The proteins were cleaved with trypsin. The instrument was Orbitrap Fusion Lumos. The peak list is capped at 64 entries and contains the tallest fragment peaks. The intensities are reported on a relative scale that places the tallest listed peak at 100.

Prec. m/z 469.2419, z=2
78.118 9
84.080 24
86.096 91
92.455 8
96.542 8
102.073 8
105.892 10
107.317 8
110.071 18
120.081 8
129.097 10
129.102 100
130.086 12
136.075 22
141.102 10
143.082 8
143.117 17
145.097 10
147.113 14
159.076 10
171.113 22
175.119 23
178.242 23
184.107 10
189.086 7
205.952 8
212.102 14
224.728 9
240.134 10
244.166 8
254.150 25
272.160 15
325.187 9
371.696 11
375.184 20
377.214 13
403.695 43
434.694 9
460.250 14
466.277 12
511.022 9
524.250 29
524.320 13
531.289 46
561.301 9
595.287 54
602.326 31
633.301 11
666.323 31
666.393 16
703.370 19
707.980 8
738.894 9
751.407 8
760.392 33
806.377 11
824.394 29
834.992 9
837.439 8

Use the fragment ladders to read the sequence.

Neutral precursor mass: 936.469 Da, from m/z 469.2419 at charge 2+.

Stepping through the y ions from the C-terminus, beginning from water plus a proton (19.018):
y1 175.119: +156.101 = R
y3 377.214: +202.095 = a mass that would fit A + M, or T + T
y4 524.250: +147.036 = M(+15.99)
y5 595.287: +71.037 = A
y6 666.323: +71.036 = A
y8 824.394: +158.071 = a mass that would fit A + S, or G + T
Spacing between the final y ion and MH+: 113.08 = L/I

b ladder as read from the N-terminus, with a proton (1.007) as the base:
b2 171.113: +170.106 = a mass that would fit A + V, or G + L/I
b3 272.160: +101.047 = T

From b 171.113, y 824.394 and the neutral mass: 57.02 = G

What the steps support is LGTAAM(+15.99)(202.095 Da)R; they leave the rest open. Each L may be isoleucine.

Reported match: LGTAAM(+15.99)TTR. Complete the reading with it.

- TT: calculated 202.095, observed 202.095
Its calculated mass is 936.470 Da, and the precursor gives 936.469.

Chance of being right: 99%
Annotated peaks: imm. L/I 86.096; y5+ 595.287; y5-CH4SO+ 531.289; y8-H2O++ 403.695; y8-CH4SO+ 760.392; y6-CH4SO+ 602.326; y6+ 666.323; y8+ 824.394; y4+ 524.250; b3-H2O+ 254.150; y1+ 175.119; b2+ 171.113; y7-H2O++ 375.184; y7-CH4SO+ 703.370; a2+ 143.117; b3+ 272.160; y4-CH4SO+ 460.250; y3+ 377.214; y8-H2O+ 806.377; int. GT 159.076; b4-H2O+ 325.187; a3+ 244.166; int. AA 143.082